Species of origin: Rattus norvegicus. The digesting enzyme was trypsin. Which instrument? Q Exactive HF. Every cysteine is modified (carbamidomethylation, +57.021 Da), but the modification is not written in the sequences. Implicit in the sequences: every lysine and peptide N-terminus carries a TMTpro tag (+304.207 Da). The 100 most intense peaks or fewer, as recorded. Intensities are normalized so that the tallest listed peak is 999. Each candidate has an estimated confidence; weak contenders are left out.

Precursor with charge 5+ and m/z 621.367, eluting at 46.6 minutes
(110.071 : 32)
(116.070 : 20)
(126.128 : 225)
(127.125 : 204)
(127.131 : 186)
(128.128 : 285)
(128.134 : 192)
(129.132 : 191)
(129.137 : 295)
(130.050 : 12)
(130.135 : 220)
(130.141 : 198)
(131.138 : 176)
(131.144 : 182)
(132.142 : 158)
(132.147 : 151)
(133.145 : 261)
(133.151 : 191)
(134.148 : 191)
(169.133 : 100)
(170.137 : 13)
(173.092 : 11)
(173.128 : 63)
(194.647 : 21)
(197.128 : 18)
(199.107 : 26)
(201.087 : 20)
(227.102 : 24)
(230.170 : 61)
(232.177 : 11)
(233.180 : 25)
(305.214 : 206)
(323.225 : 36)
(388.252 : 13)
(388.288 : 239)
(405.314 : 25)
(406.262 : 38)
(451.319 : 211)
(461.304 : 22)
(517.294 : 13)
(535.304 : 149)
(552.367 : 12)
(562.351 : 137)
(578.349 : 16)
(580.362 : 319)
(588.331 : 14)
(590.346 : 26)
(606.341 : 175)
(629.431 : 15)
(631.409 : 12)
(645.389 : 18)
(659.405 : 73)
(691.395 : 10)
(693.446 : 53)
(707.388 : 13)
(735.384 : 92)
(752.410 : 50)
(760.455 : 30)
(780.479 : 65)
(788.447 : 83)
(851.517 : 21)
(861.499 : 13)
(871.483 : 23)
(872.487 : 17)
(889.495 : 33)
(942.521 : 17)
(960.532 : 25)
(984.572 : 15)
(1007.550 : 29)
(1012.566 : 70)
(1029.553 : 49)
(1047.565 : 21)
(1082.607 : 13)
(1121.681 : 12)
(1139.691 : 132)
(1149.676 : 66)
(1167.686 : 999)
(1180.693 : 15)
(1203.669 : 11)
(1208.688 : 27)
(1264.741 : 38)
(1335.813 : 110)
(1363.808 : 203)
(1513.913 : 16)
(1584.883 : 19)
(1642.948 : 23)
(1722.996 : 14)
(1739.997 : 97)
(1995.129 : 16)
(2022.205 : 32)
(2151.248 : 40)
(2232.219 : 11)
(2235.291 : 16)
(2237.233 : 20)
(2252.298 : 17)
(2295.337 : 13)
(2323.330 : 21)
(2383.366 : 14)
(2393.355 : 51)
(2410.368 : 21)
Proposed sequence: TEAEKPVPEKETASIEK (confidence 0.99)
Calculated monoisotopic mass: 3101.7966 Da
Backbone bonds with an ion: 16 of 16
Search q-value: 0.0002
Protein: Protein piccolo (Pclo, Q9JKS6)
Species: Rattus norvegicus
Precursor neutral mass: 3101.799 Da
Peak assignments: 126.128 is reporter ion; 127.125 is reporter ion; 127.131 is reporter ion; 128.128 is reporter ion; 128.134 is reporter ion; 129.132 is reporter ion; 129.137 is reporter ion; 130.135 is reporter ion; 130.141 is reporter ion; 131.138 is reporter ion; 131.144 is reporter ion; 132.142 is reporter ion; 132.147 is reporter ion; 133.145 is reporter ion; 133.151 is reporter ion; 134.148 is reporter ion; 169.133 is internal-PV-CO; 170.137 is internal-PV-CO isotope; 173.092 is internal-TA; 197.128 is internal-PV; 199.107 is internal-PE-CO; 201.087 is internal-EA; 227.102 is internal-PE; 305.214 is whole tag; 406.262 is b(1); 451.319 is y(1); 517.294 is b(2)-H2O; 535.304 is b(2); 562.351 is y(2)-H2O; 578.349 is a(3); 580.362 is y(2); 588.331 is b(3)-H2O; 606.341 is b(3); 629.431 is internal-KPV; 659.405 is internal-EKP; 691.395 is internal-EKE; 693.446 is y(3); 707.388 is a(4); 735.384 is b(4); 780.479 is y(4); 788.447 is internal-PEKE; 851.517 is y(5); 861.499 is y(10)-H2O++; 889.495 is internal-PEKET; 960.532 is internal-PEKETA; 984.572 is internal-PVPEKE; 1139.691 is a(5); 1149.676 is b(5)-H2O; 1167.686 is b(5); 1264.741 is b(6); 1335.813 is a(7); 1363.808 is b(7); 1513.913 is y(8); 1642.948 is y(9); 1739.997 is y(10); 2022.205 is b(10); 2151.248 is b(11); 2252.298 is b(12); 2295.337 is a(13); 2323.330 is b(13); 2393.355 is b(14)-NH3; 2410.368 is b(14)